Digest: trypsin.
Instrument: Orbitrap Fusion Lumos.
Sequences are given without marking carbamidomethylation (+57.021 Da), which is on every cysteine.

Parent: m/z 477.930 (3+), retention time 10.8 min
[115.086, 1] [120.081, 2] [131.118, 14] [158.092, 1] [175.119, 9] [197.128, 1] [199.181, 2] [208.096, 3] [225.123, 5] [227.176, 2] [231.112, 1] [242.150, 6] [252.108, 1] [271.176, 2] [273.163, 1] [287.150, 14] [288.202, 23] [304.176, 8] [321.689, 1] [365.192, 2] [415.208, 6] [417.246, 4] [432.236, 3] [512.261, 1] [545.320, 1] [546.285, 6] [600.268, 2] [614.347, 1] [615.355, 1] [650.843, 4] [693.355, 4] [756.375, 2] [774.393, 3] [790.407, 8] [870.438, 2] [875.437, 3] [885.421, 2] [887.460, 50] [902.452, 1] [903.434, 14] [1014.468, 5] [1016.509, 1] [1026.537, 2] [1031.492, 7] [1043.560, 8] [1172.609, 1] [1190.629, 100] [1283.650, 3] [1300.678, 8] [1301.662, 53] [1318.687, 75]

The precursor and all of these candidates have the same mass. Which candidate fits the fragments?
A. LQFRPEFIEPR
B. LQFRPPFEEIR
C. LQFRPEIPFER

B (LQFRPPFEEIR). In terms of matched b and y ions, the counts are 10 for A, 14 for B and 10 for C.

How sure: 99%
Peaks accounted for: 120.081 immonium F, 158.092 y1-NH3, 175.119 y1, 225.123 b2-NH3, 242.150 b2, 271.176 y2-NH3, 273.163 b4^2+, 288.202 y2, 304.176 internal FR, 321.689 b5^2+, 417.246 y3, 432.236 internal QFR, 545.320 b4, 546.285 y4, 600.268 internal PPFEE, 650.843 y10-H2O^2+, 693.355 y5, 790.407 y6, 870.438 y7-NH3, 887.460 y7, 1026.537 y8-NH3, 1043.560 y8, 1172.609 y9-H2O, 1190.629 y9, 1300.678 y10-H2O, 1301.662 y10-NH3, 1318.687 y10